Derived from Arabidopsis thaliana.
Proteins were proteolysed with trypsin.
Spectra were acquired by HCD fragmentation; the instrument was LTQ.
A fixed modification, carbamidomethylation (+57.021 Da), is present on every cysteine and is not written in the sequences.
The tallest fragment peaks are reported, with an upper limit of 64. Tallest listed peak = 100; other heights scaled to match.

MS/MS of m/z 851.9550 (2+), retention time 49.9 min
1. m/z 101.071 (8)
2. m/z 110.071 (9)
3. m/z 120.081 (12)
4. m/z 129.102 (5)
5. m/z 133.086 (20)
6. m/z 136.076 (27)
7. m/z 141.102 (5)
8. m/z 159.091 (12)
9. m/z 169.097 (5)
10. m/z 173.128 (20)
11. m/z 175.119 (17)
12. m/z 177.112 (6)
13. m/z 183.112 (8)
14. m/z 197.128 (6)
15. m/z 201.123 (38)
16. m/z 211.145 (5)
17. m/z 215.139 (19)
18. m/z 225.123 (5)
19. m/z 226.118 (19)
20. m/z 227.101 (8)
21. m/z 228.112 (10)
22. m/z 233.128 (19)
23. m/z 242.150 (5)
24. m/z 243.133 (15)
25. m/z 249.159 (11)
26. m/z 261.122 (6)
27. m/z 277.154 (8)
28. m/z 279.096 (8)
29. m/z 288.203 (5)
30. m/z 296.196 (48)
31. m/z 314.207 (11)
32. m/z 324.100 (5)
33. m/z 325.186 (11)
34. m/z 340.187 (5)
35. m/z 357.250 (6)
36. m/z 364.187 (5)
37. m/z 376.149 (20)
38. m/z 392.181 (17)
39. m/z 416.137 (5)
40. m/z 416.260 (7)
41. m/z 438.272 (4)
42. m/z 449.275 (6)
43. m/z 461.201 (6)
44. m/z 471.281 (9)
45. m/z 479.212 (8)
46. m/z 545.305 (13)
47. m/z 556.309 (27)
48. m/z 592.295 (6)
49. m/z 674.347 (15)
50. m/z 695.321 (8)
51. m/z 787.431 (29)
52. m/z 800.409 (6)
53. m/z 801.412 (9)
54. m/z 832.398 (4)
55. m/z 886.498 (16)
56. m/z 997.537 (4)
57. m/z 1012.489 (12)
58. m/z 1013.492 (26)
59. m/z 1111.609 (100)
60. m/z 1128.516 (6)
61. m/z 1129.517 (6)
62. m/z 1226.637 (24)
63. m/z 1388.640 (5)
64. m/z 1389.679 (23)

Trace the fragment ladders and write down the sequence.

With a charge of 2+, the precursor at m/z 851.9550 amounts to 1701.895 Da as a neutral molecule.

Here is the y series, read from the C-terminus and starting from water plus a proton (19.018):
y1 175.119: +156.101 = R
y2 288.203: +113.084 = L/I
y3 416.260: +128.057 = Q
y4 545.305: +129.045 = E
y5 674.347: +129.042 = E
y6 787.431: +113.084 = L/I
y7 886.498: +99.067 = V
y9 1111.609: +225.111 = tentatively P + Q, order unknown
y10 1226.637: +115.028 = D
Gap from the last y ion to MH+: 476.27 = residues not identified by this step

Take a proton (1.007) as the start and read the b series from the N-terminus:
b2 201.123: +200.116 = tentatively L/I + S, or T + V, order unknown
b3 314.207: +113.084 = L/I
b5 592.295: +278.088 = tentatively D + Y, or M + M(+15.99), order unknown

From b 314.207, y 1226.637 and the neutral mass: 163.07 = Y

Together the steps give (200.116 Da)LYD(225.111 Da)VLEEQLR, with each open stretch written as its mass. Any L could be I.

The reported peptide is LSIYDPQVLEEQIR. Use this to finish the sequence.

Gap 200.116 -> LS (200.116)
Gap 225.111 -> PQ (225.111)
The whole peptide comes to 1701.894 Da, against 1701.895 measured.

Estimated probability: 0.99
Explained peaks:
* 101.07 = Imm-Q
* 136.08 = Imm-Y
* 173.13 = a2
* 175.12 = y1
* 183.11 = b2-H2O
* 201.12 = b2
* 215.14 = int LE-CO
* 225.12 = int LE-H2O
* 226.12 = int PQ
* 242.15 = int QI
* 243.13 = int LE
* 249.16 = int IY-CO
* 277.15 = int IY
* 279.10 = int YD
* 288.20 = y2
* 296.20 = b3-H2O
* 314.21 = b3
* 325.19 = int PQV
* 364.19 = int SIY
* 376.15 = int YDP
* 392.18 = int IYD
* 416.26 = y3
* 438.27 = int PQVL
* 479.21 = int SIYD
* 545.31 = y4
* 556.31 = y9 2+
* 592.30 = b5
* 674.35 = y5
* 787.43 = y6
* 886.50 = y7
* 997.54 = y8-NH3
* 1111.61 = y9
* 1226.64 = y10